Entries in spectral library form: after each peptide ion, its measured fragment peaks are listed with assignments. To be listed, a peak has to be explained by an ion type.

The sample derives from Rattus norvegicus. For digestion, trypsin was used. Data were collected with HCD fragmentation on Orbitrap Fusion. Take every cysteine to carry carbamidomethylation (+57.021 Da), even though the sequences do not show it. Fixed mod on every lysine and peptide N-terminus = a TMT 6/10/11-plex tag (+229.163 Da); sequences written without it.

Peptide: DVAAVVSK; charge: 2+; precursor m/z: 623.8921
143.118(2) = internal-VA-CO;
171.113(3) = internal-VA;
230.170(100) = whole tag;
242.150(5) = internal-VAA;
341.218(3) = internal-VAAV;
345.197(65) = b1;
376.276(28) = y1;
416.271(23) = a2;
443.282(1) = y7-NH3(2+);
444.266(32) = b2;
445.298(2) = y2-H2O;
463.308(35) = y2;
487.308(8) = a3;
515.303(47) = b3;
558.345(10) = a4;
562.377(27) = y3;
586.340(97) = b4;
614.887(2) = parent-H2O(2+);
657.414(9) = a5;
661.445(23) = y4;
685.409(48) = b5;
732.483(13) = y5;
784.477(16) = b6;
803.519(15) = y6;
871.508(8) = b7;
902.588(8) = y7
Reliability: confident, 99%

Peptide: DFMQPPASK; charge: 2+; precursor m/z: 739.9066
120.081(8) = immonium F;
141.102(4) = internal-PA-CO;
159.076(2) = internal-AS;
167.117(2) = internal-PP-CO;
169.097(3) = internal-PA;
195.112(3) = internal-PP;
230.170(100) = whole tag;
256.129(4) = internal-PAS;
260.106(3) = internal-MQ;
266.150(6) = internal-PPA;
316.202(6) = y4(2+);
345.197(85) = b1;
353.182(6) = internal-PPAS;
364.729(5) = y5(2+);
376.276(30) = y1;
445.297(2) = y2-H2O;
463.308(28) = y2;
464.270(48) = a2;
492.266(81) = b2;
534.345(13) = y3;
595.311(29) = a3;
613.386(4) = y4-H2O;
623.306(63) = b3;
631.398(68) = y4;
710.440(6) = y5-H2O;
723.370(26) = a4;
728.450(99) = y5;
731.396(2) = parent-NH3(2+);
751.365(52) = b4;
838.499(3) = y6-H2O;
839.481(7) = y6-NH3;
848.416(4) = b5;
1016.508(2) = b7
Reliability: confident, 99%

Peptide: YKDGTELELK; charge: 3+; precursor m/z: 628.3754
136.076(3) = immonium Y;
230.170(100) = whole tag;
365.240(8) = a1;
376.277(29) = y1;
393.235(5) = b1;
433.264(33) = b3(2+);
489.361(16) = y2;
501.288(7) = y7-NH3(2+);
512.299(5) = b5(2+);
576.820(20) = b6(2+);
618.404(10) = y3;
633.361(5) = b7(2+);
697.883(14) = b8(2+);
731.488(7) = y4;
1018.600(10) = y7;
1152.632(3) = b6
Reliability: confident, 99%

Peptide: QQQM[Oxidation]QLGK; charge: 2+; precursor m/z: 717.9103
230.170(45) = whole tag;
330.234(13) = a1;
358.229(27) = b1;
376.276(10) = y1;
433.297(17) = y2;
458.292(4) = a2;
486.287(15) = b2;
546.381(9) = y3;
586.350(13) = a3;
614.346(16) = b3;
657.409(7) = y4-NH3;
674.442(10) = y4;
685.912(100) = parent-CH4SO(2+);
697.382(10) = b4-CH4SO;
757.477(13) = y5-CH4SO;
825.442(9) = b5-CH4SO;
938.525(9) = b6-CH4SO;
1013.598(4) = y7-CH4SO
Reliability: confident, 99%

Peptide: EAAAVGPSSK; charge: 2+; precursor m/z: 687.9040
214.118(2) = internal-AAA;
230.170(100) = whole tag;
254.114(2) = internal-PSS-H2O;
272.125(1) = internal-PSS;
313.187(1) = internal-AAAV;
329.146(2) = internal-GPSS;
331.218(30) = a1;
359.213(48) = b1;
376.276(25) = y1;
402.255(16) = a2;
430.250(44) = b2;
445.297(1) = y2-H2O;
463.308(18) = y2;
473.292(18) = a3;
501.287(67) = b3;
544.330(12) = a4;
550.340(8) = y3;
572.325(86) = b4;
629.381(2) = y4-H2O;
643.398(10) = a5;
647.393(38) = y4;
671.393(33) = b5;
678.898(4) = parent-H2O(2+);
704.414(75) = y5;
728.414(19) = b6;
803.483(25) = y6;
874.520(17) = y7;
912.497(3) = b8;
945.556(9) = y8;
1016.593(12) = y9
Reliability: confident, 99%